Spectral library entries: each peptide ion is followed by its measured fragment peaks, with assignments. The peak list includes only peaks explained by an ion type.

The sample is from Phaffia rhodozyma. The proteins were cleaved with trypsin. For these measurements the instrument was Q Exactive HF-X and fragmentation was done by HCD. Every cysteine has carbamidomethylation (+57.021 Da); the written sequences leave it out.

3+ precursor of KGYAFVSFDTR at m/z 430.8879
(120.081 : 10000) = Imm-F
(276.166 : 8634) = y2
(625.294 : 5845) = y5
(567.292 : 5300) = b5
(391.193 : 3191) = y3
(175.119 : 2213) = y1
(420.223 : 2010) = b4
(538.263 : 1964) = y4
(539.299 : 1348) = a5
Certainty: 0.99